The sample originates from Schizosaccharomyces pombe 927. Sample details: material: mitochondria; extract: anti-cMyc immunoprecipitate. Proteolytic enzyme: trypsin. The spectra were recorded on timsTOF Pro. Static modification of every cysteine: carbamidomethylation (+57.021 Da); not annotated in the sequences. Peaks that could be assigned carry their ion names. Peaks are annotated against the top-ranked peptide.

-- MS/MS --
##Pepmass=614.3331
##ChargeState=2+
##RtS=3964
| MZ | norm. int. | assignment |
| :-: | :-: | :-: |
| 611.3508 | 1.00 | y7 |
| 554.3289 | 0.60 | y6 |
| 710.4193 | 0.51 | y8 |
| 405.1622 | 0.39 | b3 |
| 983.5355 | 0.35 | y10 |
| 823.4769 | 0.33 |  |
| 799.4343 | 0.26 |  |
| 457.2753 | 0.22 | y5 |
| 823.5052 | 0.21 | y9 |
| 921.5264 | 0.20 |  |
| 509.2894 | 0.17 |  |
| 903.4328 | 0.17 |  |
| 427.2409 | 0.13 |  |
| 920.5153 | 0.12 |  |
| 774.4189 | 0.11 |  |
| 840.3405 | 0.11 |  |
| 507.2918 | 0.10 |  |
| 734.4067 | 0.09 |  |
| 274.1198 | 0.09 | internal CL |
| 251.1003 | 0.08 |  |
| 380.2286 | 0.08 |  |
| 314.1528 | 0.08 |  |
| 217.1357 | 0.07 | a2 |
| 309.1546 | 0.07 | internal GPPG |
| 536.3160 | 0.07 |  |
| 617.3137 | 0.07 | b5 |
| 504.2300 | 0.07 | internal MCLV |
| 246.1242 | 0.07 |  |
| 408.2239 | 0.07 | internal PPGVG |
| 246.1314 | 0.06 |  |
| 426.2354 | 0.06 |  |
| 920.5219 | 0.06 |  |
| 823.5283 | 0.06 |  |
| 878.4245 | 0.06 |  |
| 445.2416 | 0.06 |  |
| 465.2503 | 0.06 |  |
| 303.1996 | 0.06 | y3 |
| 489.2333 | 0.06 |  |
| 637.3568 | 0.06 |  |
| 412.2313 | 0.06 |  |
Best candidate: IMCLVGPPGVGK (high)
Bonds covered: 7 of 11; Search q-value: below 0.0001; Protein match: Lon protease homolog, mitochondrial (pim1, Q09769); Taxon: Schizosaccharomyces pombe; Order not shown by the fragments: I1-M2, P8-G9, V10-K12